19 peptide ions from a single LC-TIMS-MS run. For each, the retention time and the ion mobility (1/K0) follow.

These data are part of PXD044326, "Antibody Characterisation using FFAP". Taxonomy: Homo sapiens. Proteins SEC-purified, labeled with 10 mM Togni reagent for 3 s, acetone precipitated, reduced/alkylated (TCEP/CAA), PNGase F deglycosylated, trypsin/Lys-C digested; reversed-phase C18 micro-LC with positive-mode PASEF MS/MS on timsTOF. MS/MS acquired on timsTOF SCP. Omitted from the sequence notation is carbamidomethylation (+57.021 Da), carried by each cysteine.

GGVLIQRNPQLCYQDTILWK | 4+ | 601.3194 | 38.3 min | 0.831
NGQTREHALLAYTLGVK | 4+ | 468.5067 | 31.9 min | 0.750
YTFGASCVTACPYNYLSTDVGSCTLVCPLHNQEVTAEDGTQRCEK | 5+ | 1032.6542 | 39.8 min | 1.144
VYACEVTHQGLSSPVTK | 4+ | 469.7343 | 25.4 min | 0.775
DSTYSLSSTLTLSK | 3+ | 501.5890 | 32.8 min | 0.821
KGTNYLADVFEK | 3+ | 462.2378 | 33.1 min | 0.801
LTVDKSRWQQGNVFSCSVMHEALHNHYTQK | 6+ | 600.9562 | 32.7 min | 0.852
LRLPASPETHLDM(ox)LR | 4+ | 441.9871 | 30.6 min | 0.786
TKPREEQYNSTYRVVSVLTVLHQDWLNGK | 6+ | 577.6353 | 43.4 min | 0.640
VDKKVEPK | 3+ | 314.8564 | 7.6 min | 0.697
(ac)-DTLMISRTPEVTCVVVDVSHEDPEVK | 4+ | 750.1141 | 38.2 min | 0.995
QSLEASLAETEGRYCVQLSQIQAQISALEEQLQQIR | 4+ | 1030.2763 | 52.4 min | 1.025
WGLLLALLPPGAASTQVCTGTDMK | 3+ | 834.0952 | 50.5 min | 0.994
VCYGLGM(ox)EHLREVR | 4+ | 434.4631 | 25.2 min | 0.770
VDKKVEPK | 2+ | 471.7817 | 7.6 min | 0.829
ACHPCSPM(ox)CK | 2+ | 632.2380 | 7.6 min | 0.899
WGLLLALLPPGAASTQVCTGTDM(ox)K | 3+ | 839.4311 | 49.5 min | 1.000
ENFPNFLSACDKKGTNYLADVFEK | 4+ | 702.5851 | 41.3 min | 0.920
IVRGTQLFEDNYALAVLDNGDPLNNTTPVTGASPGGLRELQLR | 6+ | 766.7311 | 45.8 min | 1.053